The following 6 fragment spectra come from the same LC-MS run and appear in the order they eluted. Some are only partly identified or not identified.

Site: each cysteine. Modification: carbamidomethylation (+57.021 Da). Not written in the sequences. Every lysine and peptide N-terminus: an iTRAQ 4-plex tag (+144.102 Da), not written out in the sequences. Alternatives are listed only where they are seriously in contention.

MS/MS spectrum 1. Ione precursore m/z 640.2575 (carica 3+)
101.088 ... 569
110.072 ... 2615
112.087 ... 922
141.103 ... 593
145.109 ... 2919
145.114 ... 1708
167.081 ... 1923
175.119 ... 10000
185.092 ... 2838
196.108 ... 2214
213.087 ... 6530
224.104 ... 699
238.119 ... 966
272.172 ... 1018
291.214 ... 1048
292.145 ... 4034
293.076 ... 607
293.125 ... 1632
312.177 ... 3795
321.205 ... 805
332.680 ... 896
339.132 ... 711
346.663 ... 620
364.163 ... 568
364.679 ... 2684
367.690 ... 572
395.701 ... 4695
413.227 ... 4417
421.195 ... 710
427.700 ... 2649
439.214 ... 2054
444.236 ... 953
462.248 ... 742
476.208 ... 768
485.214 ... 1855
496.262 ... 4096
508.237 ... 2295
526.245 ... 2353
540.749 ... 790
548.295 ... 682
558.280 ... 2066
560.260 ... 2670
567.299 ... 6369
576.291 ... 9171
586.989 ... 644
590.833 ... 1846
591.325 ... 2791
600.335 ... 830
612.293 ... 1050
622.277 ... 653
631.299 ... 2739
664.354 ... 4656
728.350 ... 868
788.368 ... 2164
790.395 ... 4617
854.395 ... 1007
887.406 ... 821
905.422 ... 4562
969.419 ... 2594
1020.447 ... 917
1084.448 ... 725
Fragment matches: -
Matches: no reliable match

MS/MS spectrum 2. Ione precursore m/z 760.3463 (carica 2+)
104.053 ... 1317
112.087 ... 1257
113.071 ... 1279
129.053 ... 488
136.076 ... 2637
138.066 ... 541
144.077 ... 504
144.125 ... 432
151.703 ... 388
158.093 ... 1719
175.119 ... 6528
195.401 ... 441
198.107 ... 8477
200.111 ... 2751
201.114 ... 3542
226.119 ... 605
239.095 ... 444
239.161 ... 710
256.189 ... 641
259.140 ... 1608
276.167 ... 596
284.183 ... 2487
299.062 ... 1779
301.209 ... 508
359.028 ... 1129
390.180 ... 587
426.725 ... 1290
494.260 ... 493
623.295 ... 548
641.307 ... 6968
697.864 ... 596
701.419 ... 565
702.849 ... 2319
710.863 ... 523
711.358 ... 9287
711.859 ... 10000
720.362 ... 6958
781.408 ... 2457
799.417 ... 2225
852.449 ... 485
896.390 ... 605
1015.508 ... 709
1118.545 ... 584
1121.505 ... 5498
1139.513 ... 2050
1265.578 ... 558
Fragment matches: 711.86 precursor-98^2 isotope, 711.36 precursor-98^2, 641.31 y5, 175.12 y1, 1121.51 y10-98, 136.08 immonium Y, 781.41 b6-98, 158.09 y1-17, 259.14 y2-17, 104.05 immonium M, 426.73 b7-98^2, 112.09 immonium R-17, 1015.51 b8-98, 226.12 int PQ, 896.39 y8-98, 276.17 y2, 390.18 y3-17, 623.30 y5-18, 301.21 b1, 852.45 b7-98
Matches:
* RPQS(+79.97)ADAYMTR (confidence 75%)

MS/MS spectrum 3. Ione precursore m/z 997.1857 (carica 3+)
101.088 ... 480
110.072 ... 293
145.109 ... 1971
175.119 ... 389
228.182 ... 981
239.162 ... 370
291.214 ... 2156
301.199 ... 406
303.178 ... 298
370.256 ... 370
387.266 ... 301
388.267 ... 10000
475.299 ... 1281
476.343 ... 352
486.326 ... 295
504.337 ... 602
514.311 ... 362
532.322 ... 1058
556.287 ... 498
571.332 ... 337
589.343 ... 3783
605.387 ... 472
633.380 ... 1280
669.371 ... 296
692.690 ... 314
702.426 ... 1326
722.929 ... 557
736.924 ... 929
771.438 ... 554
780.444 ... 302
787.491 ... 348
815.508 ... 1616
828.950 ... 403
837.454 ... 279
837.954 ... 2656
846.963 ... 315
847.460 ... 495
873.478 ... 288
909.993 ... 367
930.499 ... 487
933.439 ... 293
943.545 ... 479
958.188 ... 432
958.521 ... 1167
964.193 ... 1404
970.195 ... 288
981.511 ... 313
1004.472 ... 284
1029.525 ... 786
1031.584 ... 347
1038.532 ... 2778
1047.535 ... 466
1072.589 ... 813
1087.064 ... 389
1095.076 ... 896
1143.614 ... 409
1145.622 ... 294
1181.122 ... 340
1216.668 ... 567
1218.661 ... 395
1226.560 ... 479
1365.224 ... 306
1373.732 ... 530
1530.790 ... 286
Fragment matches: 388.27 y2, 589.34 y5, 837.95 b12-98^2, 291.21 y1, 145.11 tag ion, 815.51 y7, 964.19 precursor-98^3, 702.43 y6, 475.30 y3, 633.38 b3, 532.32 y4, 736.92 b10-98^2, 1095.08 y19^2, 1072.59 b7-98, 504.34 b2, 1216.67 y11, 930.50 b14-98^2, 943.55 b6-98, 605.39 a3, 1143.61 b8-98, 370.26 y2-18, 909.99 y16^2, 514.31 y4-18, 476.34 a2, 1031.58 y9, 571.33 y5-18, 780.44 b11-98^2, 486.33 b2-18, 1145.62 y10, 873.48 b13-98^2, 837.45 y14-17^2
Matches:
* SKES(+79.97)LQEAGKSDANTDLIGGSPK with an M+1 precursor (confidence 90%)

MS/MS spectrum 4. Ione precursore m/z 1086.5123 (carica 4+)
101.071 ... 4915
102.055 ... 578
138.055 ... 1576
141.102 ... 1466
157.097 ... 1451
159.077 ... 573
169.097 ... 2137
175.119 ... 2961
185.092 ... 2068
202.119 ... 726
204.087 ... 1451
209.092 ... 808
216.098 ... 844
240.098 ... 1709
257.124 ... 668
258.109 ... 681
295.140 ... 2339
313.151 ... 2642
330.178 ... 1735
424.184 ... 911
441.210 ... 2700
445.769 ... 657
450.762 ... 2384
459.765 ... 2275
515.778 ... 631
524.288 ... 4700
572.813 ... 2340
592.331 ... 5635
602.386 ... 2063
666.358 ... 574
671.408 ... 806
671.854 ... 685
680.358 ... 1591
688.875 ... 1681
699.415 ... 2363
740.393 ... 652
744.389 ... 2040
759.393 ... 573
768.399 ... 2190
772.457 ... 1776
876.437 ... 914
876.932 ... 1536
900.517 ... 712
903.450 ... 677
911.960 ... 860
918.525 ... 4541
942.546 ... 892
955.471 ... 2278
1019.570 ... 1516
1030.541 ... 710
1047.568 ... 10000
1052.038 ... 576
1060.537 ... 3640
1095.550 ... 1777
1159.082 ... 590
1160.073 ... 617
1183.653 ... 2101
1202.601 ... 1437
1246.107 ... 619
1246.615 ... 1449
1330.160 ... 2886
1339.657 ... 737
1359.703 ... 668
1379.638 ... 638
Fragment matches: -
Matches: no reliable match

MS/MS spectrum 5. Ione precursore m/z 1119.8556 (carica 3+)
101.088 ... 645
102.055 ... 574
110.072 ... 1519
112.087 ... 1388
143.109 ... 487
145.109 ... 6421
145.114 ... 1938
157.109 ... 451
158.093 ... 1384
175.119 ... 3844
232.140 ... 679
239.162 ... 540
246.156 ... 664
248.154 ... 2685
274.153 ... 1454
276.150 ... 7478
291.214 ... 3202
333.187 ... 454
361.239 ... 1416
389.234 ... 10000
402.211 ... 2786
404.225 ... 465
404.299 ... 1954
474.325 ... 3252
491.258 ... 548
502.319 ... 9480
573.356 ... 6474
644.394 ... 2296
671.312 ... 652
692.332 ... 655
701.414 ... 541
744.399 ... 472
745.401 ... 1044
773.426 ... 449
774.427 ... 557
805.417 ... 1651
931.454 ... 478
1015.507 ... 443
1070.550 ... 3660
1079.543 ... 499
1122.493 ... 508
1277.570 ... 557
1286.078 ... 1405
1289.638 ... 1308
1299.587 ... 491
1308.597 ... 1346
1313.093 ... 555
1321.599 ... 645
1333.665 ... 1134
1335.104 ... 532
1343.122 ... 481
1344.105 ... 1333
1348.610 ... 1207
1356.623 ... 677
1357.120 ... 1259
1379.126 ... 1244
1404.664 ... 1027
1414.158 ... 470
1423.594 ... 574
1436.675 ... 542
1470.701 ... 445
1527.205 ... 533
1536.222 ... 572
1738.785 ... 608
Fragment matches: -
Matches: no reliable match

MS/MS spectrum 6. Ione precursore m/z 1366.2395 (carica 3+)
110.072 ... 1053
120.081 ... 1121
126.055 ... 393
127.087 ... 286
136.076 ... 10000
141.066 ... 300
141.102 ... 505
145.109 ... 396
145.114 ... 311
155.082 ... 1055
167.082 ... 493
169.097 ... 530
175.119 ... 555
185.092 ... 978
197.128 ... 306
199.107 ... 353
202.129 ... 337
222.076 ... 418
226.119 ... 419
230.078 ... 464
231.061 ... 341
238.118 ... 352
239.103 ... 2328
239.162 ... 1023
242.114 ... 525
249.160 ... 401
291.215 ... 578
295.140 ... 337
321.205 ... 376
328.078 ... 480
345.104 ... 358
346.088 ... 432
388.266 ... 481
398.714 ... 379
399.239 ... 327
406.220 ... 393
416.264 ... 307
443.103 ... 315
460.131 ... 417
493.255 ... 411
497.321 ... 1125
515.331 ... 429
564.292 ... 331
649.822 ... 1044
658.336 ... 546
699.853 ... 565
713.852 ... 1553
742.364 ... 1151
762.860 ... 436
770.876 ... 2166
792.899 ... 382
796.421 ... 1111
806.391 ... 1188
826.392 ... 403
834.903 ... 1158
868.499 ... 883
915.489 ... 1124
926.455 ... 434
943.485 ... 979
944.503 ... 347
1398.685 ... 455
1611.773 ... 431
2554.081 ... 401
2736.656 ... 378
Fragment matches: -
Matches: no reliable match

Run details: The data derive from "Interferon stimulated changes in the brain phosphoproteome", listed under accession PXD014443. In terms of species, the sample is from Mus musculus. Digestion of the proteins employed trypsin. Data acquired on Q Exactive.